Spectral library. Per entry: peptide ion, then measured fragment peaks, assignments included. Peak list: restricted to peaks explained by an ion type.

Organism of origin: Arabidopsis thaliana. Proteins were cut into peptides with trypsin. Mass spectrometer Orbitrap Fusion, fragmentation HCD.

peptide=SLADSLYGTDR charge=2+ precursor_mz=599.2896
86.096 8 imm. L/I
136.075 19 imm. Y
173.128 100 a2
175.119 12 y1
187.071 3 AD internal
201.123 46 b2
256.092 3 ADS-H2O internal
272.161 6 b3
274.103 4 ADS internal
369.177 4 b4-H2O
387.189 4 b4
431.188 3 y4-NH3
448.215 25 y4
456.208 3 b5-H2O
594.253 4 y5-NH3
611.278 47 y5
724.361 17 y6
811.393 43 y7
908.405 3 y8-H2O
926.419 41 y8
979.447 7 y9-H2O
997.456 73 y9
How sure: 0.99

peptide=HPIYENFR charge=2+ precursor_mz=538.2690
84.045 4 imm. E-H2O
86.097 46 imm. L/I
87.056 7 imm. N
102.056 4 imm. E
110.073 100 imm. H
120.082 5 imm. F
136.077 6 imm. Y
158.094 5 y1-NH3
175.121 14 y1
183.152 24 PI-CO internal
211.147 8 PI internal
235.123 24 b2
330.198 20 b3-H2O
436.235 8 y3
469.749 23 y7++
529.273 96 precursor-H2O++
565.278 6 y4
728.349 58 y5
841.434 26 y6
920.473 3 y7-H2O
921.451 3 y7-NH3
938.490 69 y7
How sure: 0.99

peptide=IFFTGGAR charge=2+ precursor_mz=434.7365
74.060 2 imm. T
86.096 87 imm. L/I
112.087 2 imm. R-NH3
120.081 72 imm. F
158.092 5 y1-NH3
175.119 13 y1
221.129 4 FT-CO internal
229.129 3 y2-NH3
233.165 59 a2
246.157 1 y2
249.123 3 FT internal
261.160 16 b2
267.149 4 FF-CO internal
286.151 4 y3-NH3
287.135 2 TGGA internal
295.144 3 FF internal
295.659 2 y6-H2O++
303.177 2 y3
343.172 7 y4-NH3
360.199 17 y4
369.189 2 y7-H2O++
443.235 2 y5-H2O
444.219 4 y5-NH3
461.247 41 y5
566.293 2 b5
590.305 8 y6-H2O
591.289 5 y6-NH3
608.315 100 y6
737.379 4 y7-H2O
755.382 33 y7
How sure: 0.99

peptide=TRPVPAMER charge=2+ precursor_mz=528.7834
102.056 9 imm. E
175.122 41 y1
241.133 62 b2-NH3
258.160 37 b2
454.282 10 b4
519.783 10 precursor-H2O++
586.273 10 y5-NH3
603.299 33 y5
622.378 15 b6
753.420 13 b7
799.425 100 y7
882.460 22 b8
How sure: 0.99

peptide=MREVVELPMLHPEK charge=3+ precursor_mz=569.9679
102.055 4 imm. E
110.071 10 imm. H
129.102 5 y1-H2O
147.113 8 y1
227.103 6 PE internal
229.099 5 PM internal
373.209 19 y3
426.226 36 y7++
479.244 21 PMLH internal
482.772 5 y8++
492.253 5 y4-H2O
510.266 10 y4
516.261 18 b4
615.329 20 b5
623.357 9 y5
716.376 11 a6
744.372 100 b6
754.391 15 y6
829.466 12 a7
851.446 58 y7
857.458 29 b7
How sure: 0.99

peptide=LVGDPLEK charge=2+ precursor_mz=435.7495
86.096 100 imm. L/I
129.102 4 y1-H2O
147.113 6 y1
183.150 8 PL-CO internal
185.165 84 a2
211.144 11 PL internal
213.159 10 b2
258.145 15 y2-H2O
270.107 9 GDP internal
276.156 14 y2
340.187 17 PLE internal
383.196 8 GDPL internal
389.240 6 y3
468.280 3 y4-H2O
486.293 97 y4
601.320 4 y5
658.341 44 y6
757.407 12 y7
How sure: 0.99